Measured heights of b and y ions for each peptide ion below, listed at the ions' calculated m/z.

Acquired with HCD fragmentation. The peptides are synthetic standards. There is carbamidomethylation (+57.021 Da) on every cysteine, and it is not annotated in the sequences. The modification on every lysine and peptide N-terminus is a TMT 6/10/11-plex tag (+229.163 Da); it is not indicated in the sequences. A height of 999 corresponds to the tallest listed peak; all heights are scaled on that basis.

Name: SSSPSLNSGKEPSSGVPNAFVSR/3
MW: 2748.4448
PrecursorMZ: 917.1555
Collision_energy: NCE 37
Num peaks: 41
175.119 370 y1
262.151 150 y2
317.202 310 b1
361.219 110 y3
404.234 320 b2
491.266 549 b3
508.288 120 y4
579.325 100 y5
588.319 20 b4
609.317 10 y12++
675.351 240 b5
693.368 60 y6
702.398 340 b10++
766.920 609 b11++
788.435 160 b6
790.421 729 y7
815.446 60 b12++
852.468 80 y14++
858.962 60 b13++
880.978 70 y15++
889.489 100 y8
902.478 260 b7
924.494 80 y16++
930.989 330 b15++
946.510 160 y9
980.523 280 b16++
981.516 250 y17++
989.510 80 b8
1033.542 120 y10
1038.058 40 y18++
1046.532 70 b9
1086.071 40 b18++
1120.575 90 y11
1121.589 140 b19++
1130.100 110 y20++
1173.616 60 y21++
1217.132 50 y22++
1217.627 999 y12
1288.174 160 b22++
1346.670 150 y13
1532.832 20 b11

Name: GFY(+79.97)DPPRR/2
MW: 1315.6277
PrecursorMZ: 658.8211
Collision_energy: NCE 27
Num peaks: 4
175.119 80 y1
525.326 999 y4
792.317 819 b4
1142.523 20 b7

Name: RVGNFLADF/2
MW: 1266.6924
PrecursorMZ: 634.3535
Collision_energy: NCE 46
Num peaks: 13
166.086 644 y1
281.113 244 y2
328.706 910 b4++
386.271 244 b1
402.240 644 b5++
458.782 244 b6++
485.340 22 b2
494.301 89 b7++
542.361 178 b3
551.814 111 b8++
656.404 999 b4
803.473 511 b5
916.557 89 b6

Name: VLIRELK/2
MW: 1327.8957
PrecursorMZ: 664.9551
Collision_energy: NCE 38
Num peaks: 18
329.239 999 b1
356.258 60 b4++
376.276 979 y1
387.755 90 y4++
420.779 130 b5++
442.323 829 b2
444.297 80 y5++
477.321 50 b6++
489.360 569 y2
500.839 210 y6++
555.407 410 b3
618.402 519 y3
711.508 270 b4
774.503 130 y4
840.550 180 b5
887.588 90 y5
953.635 130 b6
1000.672 280 y6

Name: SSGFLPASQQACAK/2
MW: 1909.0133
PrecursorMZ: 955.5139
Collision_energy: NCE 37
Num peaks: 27
317.202 150 b1
376.276 270 y1
404.234 110 b2
447.313 190 y2
461.256 320 b3
595.313 30 y9++
607.344 350 y3
608.324 999 b4
678.381 270 y4
721.408 669 b5
806.439 150 y5
818.461 40 b6
889.498 110 b7
934.498 70 y6
976.530 60 b8
1021.530 150 y7
1092.567 70 y8
1104.589 60 b9
1189.620 569 y9
1232.647 60 b10
1302.704 60 y10
1303.684 60 b11
1449.772 10 y11
1463.715 30 b12
1506.794 30 y12
1534.752 10 b13
1593.826 20 y13

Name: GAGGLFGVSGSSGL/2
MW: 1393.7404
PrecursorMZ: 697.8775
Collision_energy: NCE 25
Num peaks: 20
132.102 80 y1
189.123 90 y2
276.155 240 y3
358.229 10 b2
363.187 80 y4
420.209 110 y5
472.272 20 b4
507.241 410 y6
585.356 240 b5
606.309 20 y7
663.331 60 y8
732.424 390 b6
789.446 519 b7
810.399 50 y9
888.514 999 b8
975.546 330 b9
1032.568 180 b10
1119.600 200 b11
1206.632 20 b12
1263.653 40 b13

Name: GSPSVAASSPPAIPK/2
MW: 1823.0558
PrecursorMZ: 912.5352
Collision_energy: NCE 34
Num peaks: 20
287.192 30 b1
374.224 120 b2
376.276 50 y1
473.328 999 y2
558.308 50 b4
586.413 70 y3
657.377 100 b5
728.414 110 b6
754.502 40 y5
799.451 110 b7
851.555 240 y6
886.483 110 b8
938.587 30 y7
973.515 250 b9
1025.619 30 y8
1096.656 20 y9
1167.693 30 y10
1238.658 70 b12
1351.742 110 b13
1450.847 10 y13

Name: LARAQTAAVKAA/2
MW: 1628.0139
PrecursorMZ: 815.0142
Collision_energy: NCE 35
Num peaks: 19
435.772 20 b6++
471.290 20 b7++
506.809 70 b8++
518.350 340 y3
556.343 20 b9++
570.393 50 b3
617.418 130 y4
641.430 50 b4
688.456 150 y5
734.972 999 b10++
759.493 90 y6
769.488 40 b5
770.490 450 b11++
860.540 90 y7
870.536 30 b6
988.599 40 y8
1012.610 80 b8
1059.636 80 y9
1111.678 120 b9

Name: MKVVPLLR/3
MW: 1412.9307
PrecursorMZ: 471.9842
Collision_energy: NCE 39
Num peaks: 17
175.119 609 y1
288.203 30 y2
359.738 190 b2++
361.211 60 b1
401.287 20 y3
409.272 519 b3++
458.806 999 b4++
498.340 230 y4
507.333 70 b5++
527.371 70 y7++
563.875 210 b6++
597.408 70 y5
620.417 50 b7++
696.477 60 y6
718.469 30 b2
817.537 50 b3
916.605 50 b4

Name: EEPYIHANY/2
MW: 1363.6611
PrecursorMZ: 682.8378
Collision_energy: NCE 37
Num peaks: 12
182.081 10 y1
296.124 10 y2
359.213 100 b1
488.255 390 b2
499.761 190 b6++
504.220 60 y4
535.279 50 b7++
585.308 200 b3
592.301 20 b8++
748.371 999 b4
861.456 849 b5
998.514 20 b6

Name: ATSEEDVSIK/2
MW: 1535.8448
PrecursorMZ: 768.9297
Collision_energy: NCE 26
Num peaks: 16
301.207 280 b1
376.276 440 y1
402.255 130 b2
489.287 100 b3
489.360 150 y2
576.392 270 y3
618.330 160 b4
675.460 979 y4
747.372 200 b5
790.487 160 y5
862.399 999 b6
919.530 210 y6
961.468 230 b7
1135.604 140 y8
1161.584 250 b9
1236.652 230 y9

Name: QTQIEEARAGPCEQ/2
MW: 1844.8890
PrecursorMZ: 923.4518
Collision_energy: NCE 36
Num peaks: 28
147.076 50 y1
276.119 30 y2
358.229 999 b1
436.150 60 y3
459.276 330 b2
533.202 260 y4
587.335 529 b3
590.224 130 y5
593.325 200 b8++
628.843 30 b9++
657.354 70 b10++
661.261 80 y6
700.419 280 b4
705.881 20 b11++
785.896 50 b12++
817.362 60 y7
829.462 270 b5
850.417 240 b13++
888.399 460 y8
958.504 260 b6
1017.442 160 y9
1029.541 100 b7
1146.484 190 y10
1185.642 30 b8
1259.568 170 y11
1313.701 10 b10
1387.627 110 y12
1488.675 240 y13